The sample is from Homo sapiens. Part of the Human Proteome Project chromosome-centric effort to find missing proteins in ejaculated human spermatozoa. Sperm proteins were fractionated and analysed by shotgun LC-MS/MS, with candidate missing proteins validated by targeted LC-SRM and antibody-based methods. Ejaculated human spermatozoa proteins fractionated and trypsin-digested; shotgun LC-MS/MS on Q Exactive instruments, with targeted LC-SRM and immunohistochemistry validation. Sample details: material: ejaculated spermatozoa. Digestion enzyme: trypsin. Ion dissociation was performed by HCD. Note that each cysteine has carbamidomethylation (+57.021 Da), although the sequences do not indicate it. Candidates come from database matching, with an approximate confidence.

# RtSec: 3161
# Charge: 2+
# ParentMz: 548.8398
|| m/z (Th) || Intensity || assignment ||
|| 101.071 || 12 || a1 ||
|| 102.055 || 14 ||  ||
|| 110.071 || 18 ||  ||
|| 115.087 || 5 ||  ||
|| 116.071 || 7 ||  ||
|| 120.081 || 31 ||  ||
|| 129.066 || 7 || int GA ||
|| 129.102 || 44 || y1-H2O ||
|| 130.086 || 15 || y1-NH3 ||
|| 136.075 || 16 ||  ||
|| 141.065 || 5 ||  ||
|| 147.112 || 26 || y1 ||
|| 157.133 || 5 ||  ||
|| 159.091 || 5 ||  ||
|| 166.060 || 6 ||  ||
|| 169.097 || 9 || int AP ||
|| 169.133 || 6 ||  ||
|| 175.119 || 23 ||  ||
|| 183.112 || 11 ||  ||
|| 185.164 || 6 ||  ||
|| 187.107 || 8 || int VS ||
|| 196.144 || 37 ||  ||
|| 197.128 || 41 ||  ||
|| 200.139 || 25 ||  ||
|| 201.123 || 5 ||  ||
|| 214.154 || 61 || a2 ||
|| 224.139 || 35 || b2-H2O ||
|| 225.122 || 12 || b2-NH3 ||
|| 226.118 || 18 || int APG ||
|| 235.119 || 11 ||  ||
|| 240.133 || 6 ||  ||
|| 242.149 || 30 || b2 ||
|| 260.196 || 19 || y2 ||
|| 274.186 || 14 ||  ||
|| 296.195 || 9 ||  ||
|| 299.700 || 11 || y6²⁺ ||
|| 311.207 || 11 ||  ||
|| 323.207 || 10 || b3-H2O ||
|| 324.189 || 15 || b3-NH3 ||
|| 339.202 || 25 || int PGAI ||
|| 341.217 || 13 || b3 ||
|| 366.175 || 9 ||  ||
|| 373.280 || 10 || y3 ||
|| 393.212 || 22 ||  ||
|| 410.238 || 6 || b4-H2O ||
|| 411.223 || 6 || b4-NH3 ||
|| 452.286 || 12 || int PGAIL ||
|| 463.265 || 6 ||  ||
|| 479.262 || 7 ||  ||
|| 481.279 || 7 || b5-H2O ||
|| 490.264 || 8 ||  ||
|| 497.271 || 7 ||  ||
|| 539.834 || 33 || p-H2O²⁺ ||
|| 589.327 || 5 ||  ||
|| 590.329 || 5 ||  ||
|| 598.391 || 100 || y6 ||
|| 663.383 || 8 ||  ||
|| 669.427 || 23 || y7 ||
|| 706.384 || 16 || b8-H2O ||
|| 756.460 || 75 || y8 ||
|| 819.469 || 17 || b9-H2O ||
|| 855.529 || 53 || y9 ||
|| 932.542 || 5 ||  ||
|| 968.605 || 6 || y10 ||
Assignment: QLVSAPGAILK
P(correct): 0.99
Other candidates: n/a
Theoretical neutral mass: 1095.6652 Da
Share of listed intensity explained: 65%
Protein: Sperm-associated antigen 17 (SPAG17, Q6Q759)
Protein positions: 1748-1758
Species: Homo sapiens
Precursor neutral mass: 1095.665 Da
Residues the ladder does not order: P6-A8